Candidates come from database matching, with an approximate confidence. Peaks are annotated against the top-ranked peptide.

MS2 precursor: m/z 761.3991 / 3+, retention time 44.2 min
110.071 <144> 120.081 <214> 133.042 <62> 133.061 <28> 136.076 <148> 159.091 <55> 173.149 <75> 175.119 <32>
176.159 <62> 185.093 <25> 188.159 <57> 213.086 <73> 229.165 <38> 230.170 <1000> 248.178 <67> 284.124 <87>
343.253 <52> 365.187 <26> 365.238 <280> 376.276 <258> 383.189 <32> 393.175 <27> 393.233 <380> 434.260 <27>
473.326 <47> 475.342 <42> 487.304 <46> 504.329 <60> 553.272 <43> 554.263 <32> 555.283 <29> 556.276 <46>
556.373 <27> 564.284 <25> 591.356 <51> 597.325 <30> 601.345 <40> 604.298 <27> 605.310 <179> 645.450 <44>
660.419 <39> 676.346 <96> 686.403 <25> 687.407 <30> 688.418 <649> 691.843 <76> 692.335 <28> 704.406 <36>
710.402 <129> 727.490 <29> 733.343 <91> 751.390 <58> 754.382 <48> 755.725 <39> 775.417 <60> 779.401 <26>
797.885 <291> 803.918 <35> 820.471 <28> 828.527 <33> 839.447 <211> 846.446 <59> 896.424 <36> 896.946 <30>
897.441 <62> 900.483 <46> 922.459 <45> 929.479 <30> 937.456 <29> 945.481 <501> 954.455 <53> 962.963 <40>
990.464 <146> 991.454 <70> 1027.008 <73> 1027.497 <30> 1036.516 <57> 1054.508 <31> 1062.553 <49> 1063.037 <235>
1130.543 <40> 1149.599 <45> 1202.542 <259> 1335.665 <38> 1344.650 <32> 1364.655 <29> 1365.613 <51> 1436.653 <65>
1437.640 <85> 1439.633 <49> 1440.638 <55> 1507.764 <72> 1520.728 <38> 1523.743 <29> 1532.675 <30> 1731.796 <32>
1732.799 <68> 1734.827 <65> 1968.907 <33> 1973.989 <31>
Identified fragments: 376.28 is y1 +K(+229.16), 504.33 is y2 +Q, 591.36 is y3 +S, 688.42 is y4 +P, 922.46 is y6 +PD(+21.98), 1036.52 is y7 +N, 1149.60 is y8 +L, 1335.67 is y9 +W, 1507.76 is y11 +AT, 754.38 is y11²⁺, 803.92 is y12²⁺ +V, 839.45 is y13²⁺ +A, 896.95 is y14²⁺ +D, 945.48 is y15²⁺ +P, 393.23 is b1 +(+229.16)-Y, 605.31 is b3 +PD, 676.35 is b4 +A, 775.42 is b5 +V, 846.45 is b6 +A, 487.30 is y2-NH3, 929.48 is b7-H2O, 365.24 is a1, 755.73 is parent-NH3³⁺, 284.12 is PDA internal, 383.19 is PDAV internal, 136.08 is imm(Y), 159.09 is imm(W), 230.17 is intact tag, 897.44 is y14²⁺ isotope
Peptide: (+229.16)-YPDAVATWLNPDPSQK(+229.16) with a sodium ion in place of a proton (+21.982 Da) (unlocalised)
Confidence: high
Next best: nothing close
Taxon: Homo sapiens
Precursor neutral mass: 2281.175 Da

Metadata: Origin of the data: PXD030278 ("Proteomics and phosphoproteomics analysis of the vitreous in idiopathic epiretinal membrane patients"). Sample origin: Homo sapiens. The study characterizes the vitreous proteome and phosphoproteome of patients with idiopathic epiretinal membrane, compared with patients with idiopathic macular hole as controls, to find fibrosis-related biomarkers and therapeutic targets. Samples were TMT-labelled and pooled, with parallel reaction monitoring used for verification. Experimental condition: material: vitreous humor. Digestion was done with trypsin. The peptide ions were fragmented by HCD; the mass spectrometer was Orbitrap Exploris 480.